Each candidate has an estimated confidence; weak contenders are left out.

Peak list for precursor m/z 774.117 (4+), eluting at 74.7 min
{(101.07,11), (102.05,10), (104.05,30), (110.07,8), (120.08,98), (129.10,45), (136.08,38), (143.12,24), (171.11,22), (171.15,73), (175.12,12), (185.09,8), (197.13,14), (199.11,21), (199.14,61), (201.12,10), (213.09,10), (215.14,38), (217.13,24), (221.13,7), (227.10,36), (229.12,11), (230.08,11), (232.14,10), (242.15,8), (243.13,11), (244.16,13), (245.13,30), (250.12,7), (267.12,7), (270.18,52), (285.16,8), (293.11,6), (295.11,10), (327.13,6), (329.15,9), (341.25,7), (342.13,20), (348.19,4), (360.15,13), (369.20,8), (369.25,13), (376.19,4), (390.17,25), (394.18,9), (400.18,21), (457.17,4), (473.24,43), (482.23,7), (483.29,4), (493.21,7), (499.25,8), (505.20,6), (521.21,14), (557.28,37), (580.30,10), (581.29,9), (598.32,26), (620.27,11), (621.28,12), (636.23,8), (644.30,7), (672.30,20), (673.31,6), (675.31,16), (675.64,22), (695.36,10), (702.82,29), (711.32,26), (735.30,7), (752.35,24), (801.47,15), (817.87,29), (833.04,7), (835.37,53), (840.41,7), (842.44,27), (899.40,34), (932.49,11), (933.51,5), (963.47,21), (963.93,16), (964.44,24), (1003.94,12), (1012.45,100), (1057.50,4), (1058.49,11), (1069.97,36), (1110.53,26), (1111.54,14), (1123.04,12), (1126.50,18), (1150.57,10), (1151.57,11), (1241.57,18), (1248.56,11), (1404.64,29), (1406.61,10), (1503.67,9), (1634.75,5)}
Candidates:
* VVAVNDPFIDPEYMVYMFKYDSTHGR, 99%
Molecular formula: C142H205N33O41S2; Matched intensity: 80%; Cleavages seen: 23 of 25; Organism: Homo sapiens; Neutral mass: 3092.439 Da; Order taken from the database: S22-T23
Assignments: 102.05 -> immonium E; 104.05 -> immonium M; 110.07 -> immonium H; 120.08 -> immonium F; 136.08 -> immonium Y; 143.12 -> VA-28 internal; 171.11 -> VA internal; 171.15 -> a2; 175.12 -> y1; 185.09 -> DP-28 internal; 199.11 -> PE-28 internal; 199.14 -> b2; 201.12 -> ID-28 internal; 213.09 -> DP internal; 217.13 -> PF-28 internal; 227.10 -> PE internal; 229.12 -> ID internal; 230.08 -> ND internal; 232.14 -> y2; 245.13 -> PF internal; 267.12 -> YM-28 internal; 270.18 -> b3; 285.16 -> AVN internal; 293.11 -> EY internal; 295.11 -> YM internal; 327.13 -> NDP internal; 329.15 -> VND internal; 341.25 -> a4; 342.13 -> DPE internal; 360.15 -> DPF internal; 369.20 -> y3; 369.25 -> b4; 376.19 -> FID internal; 390.17 -> PEY internal; 394.18 -> YMV internal; 400.18 -> AVND internal; 473.24 -> DPFI internal; 482.23 -> y8(2+); 483.29 -> b5; 521.21 -> PEYM internal; 557.28 -> y5; 580.30 -> b6-18; 581.29 -> b6-17; 598.32 -> b6; 620.27 -> PEYMV internal; 621.28 -> y10(2+); 672.30 -> y6; 675.31 -> y16(3+); 675.64 -> y16(3+) 13C; 695.36 -> b7; 702.82 -> y11(2+); 752.35 -> y12(2+); 817.87 -> y13(2+); 835.37 -> y7; 842.44 -> b8; 899.40 -> y14(2+); 963.47 -> y8; 963.93 -> y15(2+); 1003.94 -> y16-17(2+); 1012.45 -> y16(2+); 1069.97 -> y17(2+); 1110.53 -> y9; 1126.50 -> y18(2+); 1150.57 -> b11-17; 1151.57 -> b11-17 13C; 1241.57 -> y10; 1248.56 -> y20(2+); 1404.64 -> y11; 1634.75 -> y13

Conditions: Organism(s): Homo sapiens. Sample conditions: material: ejaculated spermatozoa. Digestion: trypsin. The method of fragmentation was HCD.